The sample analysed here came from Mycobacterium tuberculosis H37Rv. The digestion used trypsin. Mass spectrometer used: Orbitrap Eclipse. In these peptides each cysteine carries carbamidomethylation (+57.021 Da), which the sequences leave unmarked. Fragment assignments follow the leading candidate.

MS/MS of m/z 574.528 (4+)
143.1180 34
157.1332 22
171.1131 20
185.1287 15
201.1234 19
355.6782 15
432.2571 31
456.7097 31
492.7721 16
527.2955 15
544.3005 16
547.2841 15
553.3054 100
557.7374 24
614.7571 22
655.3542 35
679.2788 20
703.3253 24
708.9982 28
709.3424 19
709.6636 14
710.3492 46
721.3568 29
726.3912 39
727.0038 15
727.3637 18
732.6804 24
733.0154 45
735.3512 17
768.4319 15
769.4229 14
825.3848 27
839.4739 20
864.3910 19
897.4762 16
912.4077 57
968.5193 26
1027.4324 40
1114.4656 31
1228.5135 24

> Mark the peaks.
912.4077  y7
710.3492  y5
733.0154  y18^3 13C
1027.4324  y8
143.1180  a2
432.2571  y3
1114.4656  y9
456.7097  y7^2
708.9982  y17^3
732.6804  y18^3
557.7374  y9^2
1228.5135  y10
614.7571  y10^2
171.1131  b2
679.2788  y11^2
547.2841  y4
355.6782  y5^2
527.2955  internal IRQE

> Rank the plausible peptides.
VAQIRQEIENSDSDYDREK
How sure: near certain, 99%
Other candidates: -

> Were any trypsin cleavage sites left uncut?
Yes: after R5 and R17 (2 in all).